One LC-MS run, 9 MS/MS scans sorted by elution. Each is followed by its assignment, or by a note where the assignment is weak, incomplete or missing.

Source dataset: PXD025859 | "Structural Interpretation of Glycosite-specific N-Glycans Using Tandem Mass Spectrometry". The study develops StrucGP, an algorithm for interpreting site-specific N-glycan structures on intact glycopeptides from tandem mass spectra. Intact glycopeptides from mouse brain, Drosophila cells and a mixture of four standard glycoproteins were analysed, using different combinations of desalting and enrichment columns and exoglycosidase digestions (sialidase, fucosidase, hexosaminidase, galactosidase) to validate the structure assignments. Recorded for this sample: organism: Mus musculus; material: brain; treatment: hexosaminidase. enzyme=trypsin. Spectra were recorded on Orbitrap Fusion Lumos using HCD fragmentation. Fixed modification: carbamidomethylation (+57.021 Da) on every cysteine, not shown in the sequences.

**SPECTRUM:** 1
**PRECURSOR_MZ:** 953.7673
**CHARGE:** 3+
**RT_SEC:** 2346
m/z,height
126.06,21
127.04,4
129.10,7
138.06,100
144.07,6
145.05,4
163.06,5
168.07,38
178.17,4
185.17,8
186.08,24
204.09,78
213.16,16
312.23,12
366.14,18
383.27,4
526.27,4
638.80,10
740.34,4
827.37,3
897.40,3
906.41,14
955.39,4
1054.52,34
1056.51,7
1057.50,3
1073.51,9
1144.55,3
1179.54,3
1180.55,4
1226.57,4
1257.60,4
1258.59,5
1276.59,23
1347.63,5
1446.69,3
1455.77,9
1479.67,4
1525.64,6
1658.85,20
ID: VLVAPPSEEANTTK with an N-glycan of about 1404 Da, composition not settled
Certainty: 90%
Other candidates: none
Ions assigned:
ion	m/z
y10	1073.51
y11	1144.55
b2	213.16
b3	312.23
b4	383.27
y1-H2O	129.10
a2	185.17
HexNAc fragment oxonium	138.06
HexNAc fragment oxonium	144.07
HexNAc-2H2O oxonium	168.07
HexNAc-H2O oxonium	186.08
HexNAc oxonium	204.09
HexHexNAc oxonium	366.14
Y0	1455.77
Y1	1658.85

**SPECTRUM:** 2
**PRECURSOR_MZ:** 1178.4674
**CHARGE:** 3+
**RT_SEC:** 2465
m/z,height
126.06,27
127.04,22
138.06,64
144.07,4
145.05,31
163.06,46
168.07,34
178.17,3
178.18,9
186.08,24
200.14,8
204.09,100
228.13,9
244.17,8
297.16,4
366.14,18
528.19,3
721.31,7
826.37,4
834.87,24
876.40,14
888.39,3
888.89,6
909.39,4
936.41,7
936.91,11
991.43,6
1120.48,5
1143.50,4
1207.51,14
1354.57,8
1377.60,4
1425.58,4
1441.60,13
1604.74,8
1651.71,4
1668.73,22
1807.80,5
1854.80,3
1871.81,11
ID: N(HexNAc2Hex9)LSFSEDGYQM(ox)HPK
Certainty: 90%
Other candidates: none
Intensity explained: 70%; Stretches of unproven order: N1-L2, G8-H12, P13-K14
Ions assigned:
ion	m/z
y2	244.17
y7	876.40
y8	991.43
y9	1120.48
y10	1207.51
y11	1354.57
y12	1441.60
y12++	721.31
b2	228.13
b12	1425.58
b3-H2O	297.16
a2	200.14
HexNAc fragment oxonium	138.06
HexNAc fragment oxonium	144.07
HexNAc-2H2O oxonium	168.07
HexNAc-H2O oxonium	186.08
HexNAc oxonium	204.09
HexHexNAc oxonium	366.14
Hex2HexNAc oxonium	528.19
Y0++	834.87
Y1++	936.41
Y0	1668.73
Y1	1871.81
Y1++ isotope	936.91

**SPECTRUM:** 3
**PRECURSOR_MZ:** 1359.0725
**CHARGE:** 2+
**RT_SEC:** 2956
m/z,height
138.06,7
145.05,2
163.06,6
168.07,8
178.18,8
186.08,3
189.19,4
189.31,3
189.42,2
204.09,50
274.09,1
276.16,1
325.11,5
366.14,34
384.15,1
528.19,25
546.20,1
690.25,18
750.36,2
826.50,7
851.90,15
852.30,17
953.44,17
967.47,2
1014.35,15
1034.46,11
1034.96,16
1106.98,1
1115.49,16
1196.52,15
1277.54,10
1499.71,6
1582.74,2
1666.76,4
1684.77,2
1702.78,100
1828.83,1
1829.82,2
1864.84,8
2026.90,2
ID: no reliable match

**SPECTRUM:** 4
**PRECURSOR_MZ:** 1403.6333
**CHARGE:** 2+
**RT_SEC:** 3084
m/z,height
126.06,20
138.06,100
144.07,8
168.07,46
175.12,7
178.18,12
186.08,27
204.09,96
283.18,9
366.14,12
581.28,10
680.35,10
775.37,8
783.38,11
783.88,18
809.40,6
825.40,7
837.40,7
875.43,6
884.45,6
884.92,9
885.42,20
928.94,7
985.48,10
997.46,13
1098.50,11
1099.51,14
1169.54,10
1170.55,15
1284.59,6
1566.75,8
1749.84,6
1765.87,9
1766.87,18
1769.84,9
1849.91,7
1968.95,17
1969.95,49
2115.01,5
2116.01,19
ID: ISPGKN(HexNAc2Hex3Fuc1)ATGMEVGWYR at M+2
Certainty: 90%
Other candidates: none
Intensity explained: 78%; Stretches of unproven order: I1-S2, P3-N6, G9-M10, G13-Y15
Ions assigned:
ion	m/z
y1	175.12
y4	581.28
y5	680.35
y6	809.40
y8	997.46
y9	1098.50
y10	1169.54
y14++	783.38
HexNAc fragment oxonium	138.06
HexNAc fragment oxonium	144.07
HexNAc-2H2O oxonium	168.07
HexNAc-H2O oxonium	186.08
HexNAc oxonium	204.09
HexHexNAc oxonium	366.14
Y0	1765.87
Y1	1968.95
Y1+Fuc	2115.01
PGK internal	283.18
y14++ isotope	783.88
y9 isotope	1099.51
y10 isotope	1170.55
Y0 isotope	1766.87
Y1 isotope	1969.95
Y1+Fuc isotope	2116.01

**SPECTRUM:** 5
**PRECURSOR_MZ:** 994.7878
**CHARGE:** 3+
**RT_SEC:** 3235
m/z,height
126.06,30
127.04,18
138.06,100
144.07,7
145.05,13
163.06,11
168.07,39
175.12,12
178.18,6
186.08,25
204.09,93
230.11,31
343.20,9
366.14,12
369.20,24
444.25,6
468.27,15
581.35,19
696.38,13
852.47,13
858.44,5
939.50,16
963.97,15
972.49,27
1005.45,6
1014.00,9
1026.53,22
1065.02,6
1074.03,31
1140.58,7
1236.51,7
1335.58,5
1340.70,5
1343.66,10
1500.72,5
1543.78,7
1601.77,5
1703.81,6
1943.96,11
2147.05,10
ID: TQLTCSLNSSGVDIVGHR, glycosylated (about 1038 Da of glycan, composition uncertain)
Certainty: 90%
Other candidates: none
Ions assigned:
ion	m/z
y1	175.12
y3	369.20
y4	468.27
y5	581.35
y6	696.38
y8	852.47
y9	939.50
y10	1026.53
y11	1140.58
y13	1340.70
y14	1500.72
y15	1601.77
b2	230.11
b3	343.20
b4	444.25
HexNAc fragment oxonium	138.06
HexNAc fragment oxonium	144.07
HexNAc-2H2O oxonium	168.07
HexNAc-H2O oxonium	186.08
HexNAc oxonium	204.09
HexHexNAc oxonium	366.14
Y0++	972.49
Y1++	1074.03
Y0	1943.96
Y1	2147.05

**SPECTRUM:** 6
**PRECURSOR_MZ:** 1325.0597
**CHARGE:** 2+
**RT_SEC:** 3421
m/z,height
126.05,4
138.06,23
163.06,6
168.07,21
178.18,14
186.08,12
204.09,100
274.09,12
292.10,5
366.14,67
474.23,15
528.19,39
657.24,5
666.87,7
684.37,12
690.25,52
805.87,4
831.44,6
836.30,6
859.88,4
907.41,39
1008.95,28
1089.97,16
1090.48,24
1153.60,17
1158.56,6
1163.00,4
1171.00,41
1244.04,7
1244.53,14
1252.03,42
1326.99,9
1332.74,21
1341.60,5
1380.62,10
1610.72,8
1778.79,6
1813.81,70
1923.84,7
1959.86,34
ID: FENQTCFPLPDSR with an N-glycan of about 1038 Da, composition not settled
Certainty: 90%
Other candidates: none
Ions assigned:
ion	m/z
y4	474.23
y6	684.37
y7	831.44
HexNAc fragment oxonium	138.06
HexNAc-2H2O oxonium	168.07
HexNAc-H2O oxonium	186.08
HexNAc oxonium	204.09
HexHexNAc oxonium	366.14
Hex2HexNAc oxonium	528.19
Y0++	805.87
Y1++	907.41
Y2++	1008.95
Y3++	1089.97
Y4++	1171.00
Y5++	1252.03
Y0	1610.72
Y1	1813.81
Y1+Fuc	1959.86
Y3++ isotope	1090.48

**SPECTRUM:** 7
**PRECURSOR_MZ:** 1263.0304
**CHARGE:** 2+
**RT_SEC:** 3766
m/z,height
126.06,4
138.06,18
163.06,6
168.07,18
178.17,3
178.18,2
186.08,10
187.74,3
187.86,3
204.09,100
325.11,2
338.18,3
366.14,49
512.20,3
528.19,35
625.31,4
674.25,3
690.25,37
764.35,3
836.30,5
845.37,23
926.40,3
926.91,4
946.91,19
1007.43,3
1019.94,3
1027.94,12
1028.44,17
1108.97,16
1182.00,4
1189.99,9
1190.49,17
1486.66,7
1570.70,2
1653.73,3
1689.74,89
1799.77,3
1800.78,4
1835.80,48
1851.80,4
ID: unassigned

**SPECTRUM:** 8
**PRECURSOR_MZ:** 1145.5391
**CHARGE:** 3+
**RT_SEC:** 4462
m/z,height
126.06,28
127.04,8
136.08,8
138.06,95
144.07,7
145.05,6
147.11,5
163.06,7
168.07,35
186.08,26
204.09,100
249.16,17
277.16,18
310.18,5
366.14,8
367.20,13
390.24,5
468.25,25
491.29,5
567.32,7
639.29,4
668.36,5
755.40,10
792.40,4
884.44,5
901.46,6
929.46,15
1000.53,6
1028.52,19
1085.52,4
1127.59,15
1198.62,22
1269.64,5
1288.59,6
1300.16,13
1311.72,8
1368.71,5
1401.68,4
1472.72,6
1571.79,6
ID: unknown

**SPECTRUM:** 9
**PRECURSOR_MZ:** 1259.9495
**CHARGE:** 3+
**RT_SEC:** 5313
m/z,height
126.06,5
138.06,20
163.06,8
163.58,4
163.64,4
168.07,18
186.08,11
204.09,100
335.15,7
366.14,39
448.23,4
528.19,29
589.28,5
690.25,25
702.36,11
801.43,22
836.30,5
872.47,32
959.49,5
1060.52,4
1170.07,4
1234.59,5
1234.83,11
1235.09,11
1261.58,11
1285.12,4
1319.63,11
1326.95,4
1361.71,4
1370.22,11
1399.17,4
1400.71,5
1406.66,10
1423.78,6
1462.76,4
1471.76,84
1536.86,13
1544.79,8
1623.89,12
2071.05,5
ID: AAPYWIVAPQNLVLSPGENGTLICR with an N-glycan of about 1038 Da, composition not settled
Certainty: 90%
Other candidates: none
Ions assigned:
ion	m/z
y2	335.15
y3	448.23
b5	589.28
b6	702.36
b7	801.43
b8	872.47
b13	1423.78
b14	1536.86
b15	1623.89
HexNAc fragment oxonium	138.06
HexNAc-2H2O oxonium	168.07
HexNAc-H2O oxonium	186.08
HexNAc oxonium	204.09
HexHexNAc oxonium	366.14
Hex2HexNAc oxonium	528.19
Y0++	1370.22
Y1++	1471.76
Y1+Fuc++	1544.79